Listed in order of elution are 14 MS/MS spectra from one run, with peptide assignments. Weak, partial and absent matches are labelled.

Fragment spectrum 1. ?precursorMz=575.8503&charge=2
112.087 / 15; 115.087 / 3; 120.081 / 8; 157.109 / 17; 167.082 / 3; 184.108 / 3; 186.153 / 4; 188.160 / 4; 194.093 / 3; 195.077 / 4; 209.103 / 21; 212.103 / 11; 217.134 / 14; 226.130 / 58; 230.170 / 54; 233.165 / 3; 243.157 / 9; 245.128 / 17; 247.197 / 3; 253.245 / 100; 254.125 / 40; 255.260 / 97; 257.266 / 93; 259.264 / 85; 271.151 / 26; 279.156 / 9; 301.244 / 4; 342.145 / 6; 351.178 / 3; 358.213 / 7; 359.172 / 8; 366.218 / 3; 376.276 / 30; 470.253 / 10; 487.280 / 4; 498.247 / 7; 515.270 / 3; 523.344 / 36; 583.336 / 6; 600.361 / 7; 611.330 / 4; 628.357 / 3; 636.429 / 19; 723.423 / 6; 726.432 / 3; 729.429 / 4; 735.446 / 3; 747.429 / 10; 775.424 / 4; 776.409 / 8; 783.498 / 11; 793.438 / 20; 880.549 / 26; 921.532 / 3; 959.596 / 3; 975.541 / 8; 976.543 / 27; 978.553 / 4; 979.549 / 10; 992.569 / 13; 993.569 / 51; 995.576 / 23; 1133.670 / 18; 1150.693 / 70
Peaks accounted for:
1150.69: precursor
230.17: whole tag
254.13: b2-NH3
523.34: y2
376.28: y1
880.55: y5
271.15: b2
636.43: y3
112.09: imm(R-NH3)
783.50: y4
747.43: a6
243.16: a2
120.08: imm(F)
600.36: a5
498.25: b4-NH3
611.33: b5-NH3
487.28: a4
775.42: b6
628.36: b5
351.18: b3-NH3
515.27: b4
Plausible peptides:
* RNPFLFK[+229.1629] (prob. 99%)
PTMs: a TMT 6/10/11-plex tag on K7
Chemical formula: C53[13C]4H88N13[15N]O11
Mass error: -0.1 ppm
Bond coverage: 5 of 6
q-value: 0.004
Precursor neutral mass: 1149.686 Da

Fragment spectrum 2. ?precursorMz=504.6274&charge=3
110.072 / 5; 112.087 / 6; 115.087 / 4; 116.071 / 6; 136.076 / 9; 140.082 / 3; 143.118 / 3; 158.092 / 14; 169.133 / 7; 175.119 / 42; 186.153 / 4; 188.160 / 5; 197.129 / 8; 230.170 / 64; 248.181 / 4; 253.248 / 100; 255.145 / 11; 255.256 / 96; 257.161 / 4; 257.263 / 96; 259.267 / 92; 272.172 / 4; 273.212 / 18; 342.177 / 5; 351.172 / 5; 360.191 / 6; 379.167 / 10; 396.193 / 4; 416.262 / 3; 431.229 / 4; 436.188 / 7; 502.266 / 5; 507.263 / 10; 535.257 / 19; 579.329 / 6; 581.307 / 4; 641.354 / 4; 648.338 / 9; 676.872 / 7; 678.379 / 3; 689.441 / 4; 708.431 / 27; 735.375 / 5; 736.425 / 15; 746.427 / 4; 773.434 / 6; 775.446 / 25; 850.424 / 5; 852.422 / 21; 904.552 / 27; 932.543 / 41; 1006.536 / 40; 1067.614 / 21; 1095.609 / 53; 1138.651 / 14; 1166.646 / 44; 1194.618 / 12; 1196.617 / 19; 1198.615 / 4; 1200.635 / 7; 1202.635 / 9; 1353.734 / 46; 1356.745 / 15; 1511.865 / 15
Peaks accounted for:
230.17: whole tag
1095.61: b5
1166.65: b6
175.12: y1
932.54: b4
708.43: a2
904.55: a4
775.45: y7
1067.61: a5
736.43: b2
158.09: y1-NH3
1138.65: a6
379.17: b1
136.08: imm(Y)
579.33: y5
112.09: imm(R-NH3)
360.19: int(PVY)
502.27: int(PVYAA)
351.17: a1
431.23: int(PVYA)
257.16: y2-NH3
416.26: y4
Plausible peptides:
* [+229.1629]-C[+45.9877]K[+229.1629]PVYAAVR selected as M+1 (prob. 75%)
Precursor neutral mass: 1510.860 Da (M+1 peak)

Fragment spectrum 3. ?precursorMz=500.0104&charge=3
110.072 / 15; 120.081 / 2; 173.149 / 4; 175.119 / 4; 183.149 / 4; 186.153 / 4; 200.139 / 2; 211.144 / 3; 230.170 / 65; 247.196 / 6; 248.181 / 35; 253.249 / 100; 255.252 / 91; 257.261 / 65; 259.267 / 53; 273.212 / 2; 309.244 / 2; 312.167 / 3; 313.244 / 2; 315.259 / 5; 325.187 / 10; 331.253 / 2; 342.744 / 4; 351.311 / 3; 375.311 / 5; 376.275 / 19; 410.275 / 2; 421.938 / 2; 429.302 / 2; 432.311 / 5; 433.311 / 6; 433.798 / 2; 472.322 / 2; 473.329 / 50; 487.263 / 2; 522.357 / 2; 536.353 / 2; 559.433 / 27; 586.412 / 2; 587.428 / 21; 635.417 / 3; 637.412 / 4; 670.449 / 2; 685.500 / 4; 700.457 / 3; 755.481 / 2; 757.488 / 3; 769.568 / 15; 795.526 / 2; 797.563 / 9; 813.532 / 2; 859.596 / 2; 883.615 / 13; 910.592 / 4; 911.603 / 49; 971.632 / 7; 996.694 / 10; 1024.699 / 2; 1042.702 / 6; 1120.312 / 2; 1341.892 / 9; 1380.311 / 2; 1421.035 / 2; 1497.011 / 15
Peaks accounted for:
230.17: whole tag
473.33: y2
911.60: b4
559.43: a1
587.43: b1
376.28: y1
1497.01: precursor
769.57: a3
883.62: a4
325.19: int(PIN)
996.69: a5
797.56: b3
342.74: b2++
910.59: y6
700.46: y4
1024.70: b5
586.41: y3
813.53: y5
Plausible peptides:
* [+229.1629]-K[+229.1629]PINIPK[+229.1629] selected as M+1 (prob. 50%)
* [+229.1629]-K[+229.1629]PLNLPK[+229.1629] selected as M+1 (prob. 50%)
Precursor neutral mass: 1497.009 Da (M+1 peak)

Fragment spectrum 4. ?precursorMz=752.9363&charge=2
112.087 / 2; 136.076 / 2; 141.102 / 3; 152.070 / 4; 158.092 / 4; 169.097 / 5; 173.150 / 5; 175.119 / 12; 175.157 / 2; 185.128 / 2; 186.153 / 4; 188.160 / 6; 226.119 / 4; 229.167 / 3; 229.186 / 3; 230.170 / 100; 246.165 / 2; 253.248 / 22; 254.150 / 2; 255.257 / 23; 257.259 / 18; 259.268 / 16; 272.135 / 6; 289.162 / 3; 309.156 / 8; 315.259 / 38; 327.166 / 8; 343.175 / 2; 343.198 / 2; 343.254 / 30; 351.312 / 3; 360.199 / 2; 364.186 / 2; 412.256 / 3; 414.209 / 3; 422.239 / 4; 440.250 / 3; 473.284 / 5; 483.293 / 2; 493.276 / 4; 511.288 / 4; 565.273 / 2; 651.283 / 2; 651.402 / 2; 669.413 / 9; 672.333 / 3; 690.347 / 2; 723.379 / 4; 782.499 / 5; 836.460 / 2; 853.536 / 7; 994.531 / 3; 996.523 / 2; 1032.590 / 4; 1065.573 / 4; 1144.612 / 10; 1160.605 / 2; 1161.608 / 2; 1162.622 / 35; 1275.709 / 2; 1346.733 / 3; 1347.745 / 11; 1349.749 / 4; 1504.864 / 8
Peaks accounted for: -
Plausible peptides: not identified
Precursor neutral mass: 1503.858 Da

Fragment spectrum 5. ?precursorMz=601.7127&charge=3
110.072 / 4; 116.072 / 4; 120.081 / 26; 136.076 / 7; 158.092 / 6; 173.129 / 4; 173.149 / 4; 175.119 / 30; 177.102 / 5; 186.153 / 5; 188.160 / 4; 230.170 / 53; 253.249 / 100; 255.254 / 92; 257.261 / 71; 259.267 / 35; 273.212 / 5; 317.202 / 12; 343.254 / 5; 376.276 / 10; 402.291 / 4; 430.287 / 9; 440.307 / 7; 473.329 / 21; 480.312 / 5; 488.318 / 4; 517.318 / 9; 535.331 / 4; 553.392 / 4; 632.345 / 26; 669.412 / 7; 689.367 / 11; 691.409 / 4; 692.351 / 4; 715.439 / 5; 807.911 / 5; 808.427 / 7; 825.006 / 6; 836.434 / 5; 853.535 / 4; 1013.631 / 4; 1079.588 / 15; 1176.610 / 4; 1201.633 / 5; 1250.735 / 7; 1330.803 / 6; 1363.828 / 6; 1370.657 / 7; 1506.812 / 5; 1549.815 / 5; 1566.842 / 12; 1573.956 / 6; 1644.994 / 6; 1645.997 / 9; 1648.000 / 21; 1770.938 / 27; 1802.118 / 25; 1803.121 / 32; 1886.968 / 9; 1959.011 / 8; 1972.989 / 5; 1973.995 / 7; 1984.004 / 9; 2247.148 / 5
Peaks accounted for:
230.17: whole tag
1803.12: precursor
473.33: y2
376.28: y1
1250.74: y7
440.31: b2
1363.83: y8
1330.80: b8
553.39: b3
Plausible peptides:
* [+229.1629]-PLLGC[+45.9877]TIK[+229.1629]PK[+229.1629] (prob. 20%)
* [+229.1629]-PILGC[+45.9877]TIK[+229.1629]PK[+229.1629] (prob. 20%)
Precursor neutral mass: 1802.116 Da

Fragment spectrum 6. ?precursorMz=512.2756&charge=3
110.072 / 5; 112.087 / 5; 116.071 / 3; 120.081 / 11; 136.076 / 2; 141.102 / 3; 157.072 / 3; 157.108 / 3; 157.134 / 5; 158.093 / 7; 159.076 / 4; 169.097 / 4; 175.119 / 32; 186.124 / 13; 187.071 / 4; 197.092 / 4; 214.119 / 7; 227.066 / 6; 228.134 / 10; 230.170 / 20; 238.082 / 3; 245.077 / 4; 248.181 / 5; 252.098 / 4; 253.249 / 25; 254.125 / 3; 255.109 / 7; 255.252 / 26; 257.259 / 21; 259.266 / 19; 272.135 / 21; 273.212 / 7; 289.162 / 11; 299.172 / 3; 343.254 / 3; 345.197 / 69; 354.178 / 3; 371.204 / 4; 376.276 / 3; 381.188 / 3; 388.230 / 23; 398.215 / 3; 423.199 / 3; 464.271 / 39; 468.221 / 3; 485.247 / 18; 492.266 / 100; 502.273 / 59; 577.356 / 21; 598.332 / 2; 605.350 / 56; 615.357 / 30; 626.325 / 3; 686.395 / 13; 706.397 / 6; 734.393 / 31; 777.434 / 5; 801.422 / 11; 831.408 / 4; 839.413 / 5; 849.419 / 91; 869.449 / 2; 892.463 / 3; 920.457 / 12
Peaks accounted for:
492.27: b2
849.42: b5
345.20: b1
502.27: y4
605.35: b3
464.27: a2
175.12: y1
734.39: b4
615.36: y5
388.23: y3
577.36: a3
272.14: y2-NH3
230.17: whole tag
485.25: y4-NH3
686.40: y6
186.12: int(NV-CO)
920.46: b6
120.08: imm(F)
289.16: y2
801.42: y7
228.13: int(LN)
158.09: y1-NH3
214.12: int(NV)
706.40: a4
227.07: int(ED-H2O)
112.09: imm(R-NH3)
831.41: b5-H2O
187.07: int(DA)
159.08: int(DA-CO)
245.08: int(ED)
371.20: y3-NH3
299.17: int(ALN)
892.46: a6
157.11: y1-H2O
598.33: y5-NH3
Plausible peptides:
* [+229.1629]-DFLEDALNVNR (prob. 75%)
Precursor neutral mass: 1533.805 Da

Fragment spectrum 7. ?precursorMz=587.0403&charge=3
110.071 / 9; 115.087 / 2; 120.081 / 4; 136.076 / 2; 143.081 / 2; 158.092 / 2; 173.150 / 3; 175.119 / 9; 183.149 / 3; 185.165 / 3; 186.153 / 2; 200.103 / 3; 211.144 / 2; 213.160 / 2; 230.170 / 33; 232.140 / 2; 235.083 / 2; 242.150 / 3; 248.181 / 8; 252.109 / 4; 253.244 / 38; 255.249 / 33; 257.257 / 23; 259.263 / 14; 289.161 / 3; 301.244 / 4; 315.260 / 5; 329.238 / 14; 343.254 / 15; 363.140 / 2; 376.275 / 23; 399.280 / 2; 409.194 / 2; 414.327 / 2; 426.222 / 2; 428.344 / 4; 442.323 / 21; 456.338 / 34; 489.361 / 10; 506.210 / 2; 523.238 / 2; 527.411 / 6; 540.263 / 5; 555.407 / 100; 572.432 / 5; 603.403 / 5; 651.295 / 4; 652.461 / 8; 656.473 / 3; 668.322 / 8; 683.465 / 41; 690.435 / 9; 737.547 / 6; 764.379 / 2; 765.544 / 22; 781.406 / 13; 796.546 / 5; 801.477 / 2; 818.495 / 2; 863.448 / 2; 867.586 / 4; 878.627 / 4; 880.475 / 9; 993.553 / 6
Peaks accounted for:
555.41: b3
456.34: b2
230.17: whole tag
765.54: b5
343.25: b1
781.41: y6
110.07: imm(H)
880.48: y7
175.12: y1
652.46: b4
668.32: y5
993.55: y8
737.55: a5
527.41: a3
315.26: a1
540.26: y4
878.63: b6
252.11: int(NH)
651.30: y5-NH3
428.34: a2
183.15: int(PI-CO)
289.16: y2
185.17: int(LV-CO)
242.15: int(LQ)
211.14: int(PI)
213.16: int(LV)
523.24: y4-NH3
409.19: y3-NH3
764.38: y6-NH3
158.09: y1-NH3
426.22: y3
863.45: y7-NH3
Plausible peptides:
* [+229.1629]-LLVPIIVLQNHNR selected as M+1 (prob. 99%)
PTMs: a TMT 6/10/11-plex tag on the N-terminus
Chemical formula: C78[13C]4H141N22[15N]O19
Bond coverage: 12 of 12
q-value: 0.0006
Precursor neutral mass: 1758.099 Da (M+1 peak)

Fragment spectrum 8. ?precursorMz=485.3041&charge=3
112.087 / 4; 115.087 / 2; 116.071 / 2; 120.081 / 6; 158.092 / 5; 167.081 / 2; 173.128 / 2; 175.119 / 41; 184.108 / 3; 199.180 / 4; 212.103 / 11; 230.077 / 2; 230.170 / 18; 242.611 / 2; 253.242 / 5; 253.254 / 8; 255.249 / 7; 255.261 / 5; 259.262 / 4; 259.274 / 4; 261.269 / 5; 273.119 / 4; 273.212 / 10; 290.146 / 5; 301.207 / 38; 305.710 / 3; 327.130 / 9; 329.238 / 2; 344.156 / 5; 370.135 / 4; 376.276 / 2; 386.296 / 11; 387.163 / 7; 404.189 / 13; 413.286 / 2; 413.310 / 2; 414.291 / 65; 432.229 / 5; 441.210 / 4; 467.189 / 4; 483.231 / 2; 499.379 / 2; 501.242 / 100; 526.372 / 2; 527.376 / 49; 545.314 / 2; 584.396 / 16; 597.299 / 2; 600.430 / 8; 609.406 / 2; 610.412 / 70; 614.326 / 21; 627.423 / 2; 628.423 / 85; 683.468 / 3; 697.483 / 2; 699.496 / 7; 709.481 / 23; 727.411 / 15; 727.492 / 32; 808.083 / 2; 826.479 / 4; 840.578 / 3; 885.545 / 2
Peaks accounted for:
501.24: y4
628.42: b4
610.41: b4-H2O
414.29: b2
527.38: b3
175.12: y1
301.21: b1
727.49: b5
709.48: b5-H2O
614.33: y5
230.17: whole tag
727.41: y6
404.19: y3
212.10: int(PN)
386.30: a2
273.21: a1
327.13: int(PND)
600.43: a4
387.16: y3-NH3
699.50: a5
158.09: y1-NH3
290.15: y2
112.09: imm(R-NH3)
273.12: y2-NH3
826.48: y7
840.58: b6
184.11: int(PN-CO)
499.38: a3
597.30: y5-NH3
230.08: int(ND)
242.61: y4-NH3++
483.23: y4-H2O
Plausible peptides:
* [+229.1629]-AILTVLLPNDR (prob. 75%)
Precursor neutral mass: 1452.890 Da

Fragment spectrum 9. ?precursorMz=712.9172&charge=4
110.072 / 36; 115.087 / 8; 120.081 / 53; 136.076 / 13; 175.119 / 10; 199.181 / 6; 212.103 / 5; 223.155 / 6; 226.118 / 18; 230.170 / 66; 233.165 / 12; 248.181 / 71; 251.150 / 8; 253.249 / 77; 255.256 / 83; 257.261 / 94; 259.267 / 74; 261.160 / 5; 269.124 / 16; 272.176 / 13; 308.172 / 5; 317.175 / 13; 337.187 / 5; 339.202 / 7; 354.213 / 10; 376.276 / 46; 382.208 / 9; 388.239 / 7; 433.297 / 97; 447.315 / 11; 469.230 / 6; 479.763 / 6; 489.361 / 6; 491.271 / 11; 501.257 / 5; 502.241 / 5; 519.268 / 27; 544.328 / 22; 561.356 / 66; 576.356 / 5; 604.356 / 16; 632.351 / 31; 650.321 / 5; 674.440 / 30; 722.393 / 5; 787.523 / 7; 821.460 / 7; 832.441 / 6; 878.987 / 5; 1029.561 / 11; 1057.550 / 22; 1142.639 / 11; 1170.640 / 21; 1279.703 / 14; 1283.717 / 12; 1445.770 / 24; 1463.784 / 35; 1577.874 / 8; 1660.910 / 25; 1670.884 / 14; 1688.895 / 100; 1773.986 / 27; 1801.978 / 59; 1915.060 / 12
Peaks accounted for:
1688.90: b14
433.30: y2
230.17: whole tag
561.36: y3
1801.98: b15
120.08: imm(F)
376.28: y1
110.07: imm(H)
1463.78: b12
674.44: y4
1773.99: a15
1660.91: a14
1445.77: b12-H2O
544.33: y3-NH3
1670.88: b14-H2O
1279.70: b10
1915.06: b16
339.20: int(PQL)
787.52: y5
308.17: int(GLH)
Plausible peptides:
* [+229.1629]-PNGLHLPSFSPSPQLIFIIQGK[+229.1629] (prob. 90%)
PTMs: a TMT 6/10/11-plex tag on the N-terminus and a TMT 6/10/11-plex tag on K22
Chemical formula: C129[13C]8H216N30[15N]2O33
Mass error: -0.7 ppm
Bond coverage: 10 of 21
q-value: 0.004
Precursor neutral mass: 2847.640 Da
Peptide ends: one end was not made by the enzyme

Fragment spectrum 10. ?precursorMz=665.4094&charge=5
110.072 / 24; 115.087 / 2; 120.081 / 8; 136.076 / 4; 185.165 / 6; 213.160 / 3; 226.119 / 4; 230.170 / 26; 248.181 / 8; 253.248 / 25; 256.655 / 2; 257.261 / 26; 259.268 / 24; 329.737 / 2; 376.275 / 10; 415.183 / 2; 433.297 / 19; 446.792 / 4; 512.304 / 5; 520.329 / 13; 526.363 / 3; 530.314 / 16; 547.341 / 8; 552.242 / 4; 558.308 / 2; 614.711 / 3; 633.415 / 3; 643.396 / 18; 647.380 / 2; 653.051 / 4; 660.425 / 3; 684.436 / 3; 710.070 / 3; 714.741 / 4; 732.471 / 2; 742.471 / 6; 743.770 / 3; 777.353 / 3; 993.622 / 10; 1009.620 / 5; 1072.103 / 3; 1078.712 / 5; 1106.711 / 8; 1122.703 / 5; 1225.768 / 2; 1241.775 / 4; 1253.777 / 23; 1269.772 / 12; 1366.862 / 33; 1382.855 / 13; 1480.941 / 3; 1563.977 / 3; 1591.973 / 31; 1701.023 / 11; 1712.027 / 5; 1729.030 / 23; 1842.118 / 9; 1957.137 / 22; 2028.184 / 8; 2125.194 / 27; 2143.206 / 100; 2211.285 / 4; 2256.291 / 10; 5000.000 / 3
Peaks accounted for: -
Plausible peptides: unknown
Precursor neutral mass: 3322.011 Da

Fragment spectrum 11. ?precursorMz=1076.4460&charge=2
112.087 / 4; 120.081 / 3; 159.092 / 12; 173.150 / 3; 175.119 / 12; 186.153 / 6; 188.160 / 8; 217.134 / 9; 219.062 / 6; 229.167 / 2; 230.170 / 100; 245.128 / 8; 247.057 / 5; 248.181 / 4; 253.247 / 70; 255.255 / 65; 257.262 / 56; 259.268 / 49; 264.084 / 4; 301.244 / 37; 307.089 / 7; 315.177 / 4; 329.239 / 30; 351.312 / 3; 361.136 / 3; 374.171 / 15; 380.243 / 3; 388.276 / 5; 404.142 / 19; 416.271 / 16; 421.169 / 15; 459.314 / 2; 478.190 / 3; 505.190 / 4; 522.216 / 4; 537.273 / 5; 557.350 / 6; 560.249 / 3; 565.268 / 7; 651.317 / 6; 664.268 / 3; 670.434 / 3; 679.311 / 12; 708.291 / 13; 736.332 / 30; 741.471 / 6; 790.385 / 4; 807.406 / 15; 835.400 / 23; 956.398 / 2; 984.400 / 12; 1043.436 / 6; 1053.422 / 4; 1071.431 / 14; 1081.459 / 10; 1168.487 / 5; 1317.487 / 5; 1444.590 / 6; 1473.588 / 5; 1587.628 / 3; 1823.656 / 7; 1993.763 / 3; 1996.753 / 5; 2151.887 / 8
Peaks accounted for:
230.17: whole tag
301.24: a1
736.33: b5
329.24: b1
835.40: b6
404.14: y3-NH3
416.27: b2
421.17: y3
374.17: int(PFE)
807.41: a6
1071.43: b8
708.29: y5
984.40: b7
679.31: b4
175.12: y1
159.09: imm(W)
1081.46: y8
2151.89: precursor
307.09: y2-NH3
565.27: b3
1823.66: y15
1444.59: b11
1043.44: a8
651.32: a4
537.27: a3
388.28: a2
1317.49: y10
1168.49: b9
1473.59: y12
522.22: y4
112.09: imm(R-NH3)
505.19: y4-NH3
1053.42: b8-H2O
120.08: imm(F)
560.25: int(PFEW)
1587.63: y13
956.40: a7
Plausible peptides:
* [+229.1629]-VSC[+45.9877]NGVC[+45.9877]SPFEWTPC[+45.9877]R (prob. 90%)
Taxon: Pisum sativum
Precursor neutral mass: 2150.877 Da

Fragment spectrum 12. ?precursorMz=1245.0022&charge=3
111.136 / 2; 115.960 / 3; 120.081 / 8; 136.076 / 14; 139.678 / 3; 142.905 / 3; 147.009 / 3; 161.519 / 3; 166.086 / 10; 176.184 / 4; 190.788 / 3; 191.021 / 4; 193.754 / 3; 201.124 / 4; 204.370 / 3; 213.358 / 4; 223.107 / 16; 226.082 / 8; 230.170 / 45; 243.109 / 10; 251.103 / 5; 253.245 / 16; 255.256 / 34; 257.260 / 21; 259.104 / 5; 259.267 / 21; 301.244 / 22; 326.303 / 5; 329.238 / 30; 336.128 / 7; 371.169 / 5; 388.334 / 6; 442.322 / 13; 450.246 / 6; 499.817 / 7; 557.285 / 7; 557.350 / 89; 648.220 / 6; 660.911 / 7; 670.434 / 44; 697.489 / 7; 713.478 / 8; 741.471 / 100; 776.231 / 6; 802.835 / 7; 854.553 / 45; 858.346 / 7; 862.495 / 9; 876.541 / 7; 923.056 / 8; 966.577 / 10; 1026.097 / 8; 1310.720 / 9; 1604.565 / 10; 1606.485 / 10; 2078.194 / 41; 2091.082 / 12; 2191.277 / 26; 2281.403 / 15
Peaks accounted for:
741.47: b5
557.35: b3
230.17: whole tag
854.55: b6
670.43: b4
2078.19: b17
329.24: b1
2191.28: b18
301.24: a1
223.11: y2
136.08: imm(Y)
442.32: b2
166.09: y1
243.11: int(NQ)
120.08: imm(F)
713.48: a5
660.91: b10++
251.10: int(SY)
371.17: int(QNQ)
259.10: int(SGN)
201.12: int(LS)
Plausible peptides:
* [+229.1629]-VLDLAIPVNRPGQLQSFLLSGNQNQQSYLSGF (prob. 90%)
PTMs: a TMT 6/10/11-plex tag on the N-terminus
Chemical formula: C165[13C]4H267N44[15N]O50
Mass error: +0.3 ppm
Bond coverage: 11 of 31
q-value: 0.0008
Precursor neutral mass: 3731.985 Da
Peptide ends: one end was not made by the enzyme

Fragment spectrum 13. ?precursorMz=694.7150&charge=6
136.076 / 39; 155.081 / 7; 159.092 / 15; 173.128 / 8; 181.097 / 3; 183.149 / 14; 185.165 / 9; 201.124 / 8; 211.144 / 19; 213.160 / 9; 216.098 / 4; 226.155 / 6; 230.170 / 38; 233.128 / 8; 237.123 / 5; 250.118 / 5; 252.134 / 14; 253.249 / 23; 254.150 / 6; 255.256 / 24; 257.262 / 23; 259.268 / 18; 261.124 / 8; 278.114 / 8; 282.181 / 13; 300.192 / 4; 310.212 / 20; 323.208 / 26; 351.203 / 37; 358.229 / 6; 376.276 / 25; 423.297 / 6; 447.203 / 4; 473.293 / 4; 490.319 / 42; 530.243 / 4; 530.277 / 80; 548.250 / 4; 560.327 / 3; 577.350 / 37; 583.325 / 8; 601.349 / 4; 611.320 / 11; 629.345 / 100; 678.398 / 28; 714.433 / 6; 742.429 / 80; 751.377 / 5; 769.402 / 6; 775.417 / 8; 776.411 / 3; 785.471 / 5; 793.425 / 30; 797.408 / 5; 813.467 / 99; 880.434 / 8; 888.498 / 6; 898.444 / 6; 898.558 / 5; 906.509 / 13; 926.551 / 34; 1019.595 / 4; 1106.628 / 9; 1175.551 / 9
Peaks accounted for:
629.35: b4
813.47: b6
530.28: b3
742.43: b5
490.32: y2
136.08: imm(Y)
230.17: whole tag
577.35: y3
351.20: int(PPGV)
926.55: b7
793.43: y5
678.40: y4
376.28: y1
310.21: int(PLV)
211.14: int(IP)
159.09: imm(W)
183.15: int(IP-CO)
252.13: int(PPG)
906.51: y6
282.18: int(AIP)
611.32: int(PPGVPY)
185.17: int(VI-CO)
213.16: int(VI)
1106.63: y8
233.13: int(PY-CO)
261.12: int(PY)
201.12: int(SL)
173.13: int(SL-CO)
278.11: int(YN)
775.42: y5-H2O
155.08: int(PG)
423.30: int(PLVI)
254.15: int(PGV)
714.43: a5
358.23: b1
888.50: y6-H2O
785.47: a6
898.56: a7
250.12: int(YN-CO)
601.35: a4
473.29: y2-NH3
1019.60: y7
216.10: int(NT)
548.25: int(PYWT)
447.20: int(PYW)
300.19: int(IVS)
560.33: y3-NH3
Plausible peptides:
* [+229.1629]-QGDVIAIPPGVPYWTYNYGNTPLVIVSLLDTSNK[+229.1629] (prob. 40%)
Precursor neutral mass: 4162.246 Da

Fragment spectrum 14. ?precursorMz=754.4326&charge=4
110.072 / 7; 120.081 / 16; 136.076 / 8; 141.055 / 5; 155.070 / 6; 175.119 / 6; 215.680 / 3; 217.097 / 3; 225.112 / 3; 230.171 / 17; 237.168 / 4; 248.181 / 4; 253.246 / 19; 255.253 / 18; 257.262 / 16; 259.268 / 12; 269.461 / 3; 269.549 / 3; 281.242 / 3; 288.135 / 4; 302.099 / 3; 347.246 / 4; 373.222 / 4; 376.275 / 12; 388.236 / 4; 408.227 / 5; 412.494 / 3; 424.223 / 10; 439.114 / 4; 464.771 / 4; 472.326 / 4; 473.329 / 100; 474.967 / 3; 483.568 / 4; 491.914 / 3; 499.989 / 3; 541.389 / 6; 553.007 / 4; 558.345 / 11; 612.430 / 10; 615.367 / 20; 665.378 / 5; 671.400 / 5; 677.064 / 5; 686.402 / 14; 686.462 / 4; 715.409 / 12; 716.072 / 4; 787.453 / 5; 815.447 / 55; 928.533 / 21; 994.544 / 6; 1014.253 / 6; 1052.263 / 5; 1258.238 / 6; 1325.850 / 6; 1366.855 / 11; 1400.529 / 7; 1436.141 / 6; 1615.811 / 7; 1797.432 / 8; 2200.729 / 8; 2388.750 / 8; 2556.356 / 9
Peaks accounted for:
473.33: y2
815.45: b7
928.53: b8
615.37: b5
230.17: whole tag
120.08: imm(F)
686.40: b6
376.28: y1
558.35: b4
136.08: imm(Y)
994.54: y7
787.45: a7
388.24: b2
237.17: y2++
Plausible peptides:
* [+229.1629]-GTGLGAEIIGTFVLVYTVFSATDPK[+229.1629] (prob. 80%)
* [+229.1629]-GSALGAEIIGTFVLVYTVFSATDPK[+229.1629] (prob. 10%)
Precursor neutral mass: 3013.701 Da

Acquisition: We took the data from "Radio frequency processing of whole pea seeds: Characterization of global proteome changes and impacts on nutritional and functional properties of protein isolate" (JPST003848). Species sampled: Lathyrus oleraceus subsp. oleraceus. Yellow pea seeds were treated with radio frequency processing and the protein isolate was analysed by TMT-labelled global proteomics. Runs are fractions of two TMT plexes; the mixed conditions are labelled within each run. Experimental condition: material: seed protein isolate. Enzymatic digestion was performed using trypsin. Which instrument? Q Exactive.